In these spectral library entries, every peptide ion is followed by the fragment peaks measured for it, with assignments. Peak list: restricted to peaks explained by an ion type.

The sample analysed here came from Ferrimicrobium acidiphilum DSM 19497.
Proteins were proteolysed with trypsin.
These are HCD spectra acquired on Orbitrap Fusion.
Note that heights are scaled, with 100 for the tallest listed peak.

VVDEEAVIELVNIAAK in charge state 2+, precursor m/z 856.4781
pk 147.112 2 [y1]
pk 171.148 12 [a2]
pk 199.143 8 [b2]
pk 218.148 6 [y2]
pk 245.075 6 [internal DE]
pk 289.186 9 [y3]
pk 314.170 8 [b3]
pk 330.128 2 [internal EEA]
pk 344.144 3 [internal VDE]
pk 374.119 9 [internal DEE]
pk 402.270 4 [y4]
pk 415.219 2 [a4]
pk 429.198 2 [internal EEAV]
pk 443.213 7 [b4]
pk 445.155 10 [internal DEEA]
pk 473.187 7 [internal VDEE]
pk 516.314 15 [y5]
pk 554.243 2 [b5-H2O]
pk 572.254 8 [b5]
pk 615.383 17 [y6]
pk 625.284 6 [b6-H2O]
pk 643.293 38 [b6]
pk 714.365 3 [a7]
pk 724.354 3 [b7-H2O]
pk 728.466 20 [y7]
pk 742.362 24 [b7]
pk 839.497 2 [y8-H2O]
pk 970.594 100 [y9]
pk 984.488 8 [b9]
pk 1069.662 48 [y10]
pk 1097.573 5 [b10]
pk 1140.699 41 [y11]
pk 1269.742 19 [y12]
pk 1398.785 7 [y13]
pk 1423.769 3 [b13]
pk 1513.813 31 [y14]
Assignment confidence: near certain